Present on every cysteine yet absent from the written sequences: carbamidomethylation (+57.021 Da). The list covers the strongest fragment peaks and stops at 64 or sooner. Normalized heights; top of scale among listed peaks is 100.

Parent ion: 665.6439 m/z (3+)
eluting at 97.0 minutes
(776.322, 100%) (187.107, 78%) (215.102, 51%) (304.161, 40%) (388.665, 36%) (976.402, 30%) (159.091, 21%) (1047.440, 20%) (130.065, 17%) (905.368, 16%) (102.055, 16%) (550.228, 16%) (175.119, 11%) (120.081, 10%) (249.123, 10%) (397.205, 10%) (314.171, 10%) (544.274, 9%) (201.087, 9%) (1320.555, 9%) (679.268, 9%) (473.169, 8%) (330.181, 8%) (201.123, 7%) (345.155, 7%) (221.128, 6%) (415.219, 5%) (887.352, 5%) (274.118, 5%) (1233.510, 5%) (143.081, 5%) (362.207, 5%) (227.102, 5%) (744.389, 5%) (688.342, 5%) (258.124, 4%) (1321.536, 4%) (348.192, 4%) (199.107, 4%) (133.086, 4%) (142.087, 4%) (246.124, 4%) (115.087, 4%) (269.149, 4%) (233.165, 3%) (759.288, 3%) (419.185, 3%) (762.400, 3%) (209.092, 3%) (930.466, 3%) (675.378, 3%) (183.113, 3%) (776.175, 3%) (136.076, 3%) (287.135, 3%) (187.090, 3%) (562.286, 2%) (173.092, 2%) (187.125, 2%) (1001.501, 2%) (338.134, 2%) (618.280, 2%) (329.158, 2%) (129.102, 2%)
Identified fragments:
102.055,E immonium
115.087,internal AA-CO
120.081,F immonium
143.081,internal AA
159.091,W immonium
173.092,internal AE-CO
175.119,y1
183.113,internal VT-H2O
187.107,a2
199.107,internal EP-CO
201.087,internal AE
201.123,internal VT
209.092,internal EP-H2O
215.102,b2
221.128,internal TF-CO
227.102,internal EP
246.124,internal SW-CO
249.123,internal TF
258.124,internal WA
274.118,internal SW
287.135,y2-NH3
304.161,y2
314.171,b3
329.158,internal WAA
330.181,internal VTF-H2O
345.155,internal SWA
348.192,internal VTF
362.207,internal TFL
388.665,y6++
397.205,b4-H2O
415.219,b4
419.185,y3
473.169,internal PEMD
544.274,b5-H2O
550.228,y4
562.286,b5
679.268,y5
744.389,b7-H2O
762.400,b7
776.322,y6
887.352,y7-H2O
905.368,y7
930.466,b8-H2O
976.402,y8
1001.501,b9-H2O
1047.440,y9
1233.510,y10
1320.555,y11
Putative peptide: DVVTFLSWAAEPEMDER (very high, 99%)
Formula: C88H131N21O30S; Precursor mass error: +0.4 ppm; Source protein: Cytochrome c domain-containing protein (AXG93_4859s1000, A0A176WEB2); Species: Marchantia polymorpha; Neutral mass: 1993.910 Da; Order not fixed by the main ion series: D1-V2

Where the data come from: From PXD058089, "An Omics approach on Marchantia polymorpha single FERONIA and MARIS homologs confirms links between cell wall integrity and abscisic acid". Sampled organism(s): Marchantia polymorpha. Sample conditions: run type: fraction series; material: thallus with rhizoids; pooled conditions: Tak-1, Tak-2, Mpfer-1, Mpmri-1; extract: strong cation exchange fractionation; fraction: SCX fraction 6. Digestion enzyme: trypsin. Acquisition details: instrument Q Exactive Plus, fragmentation HCD.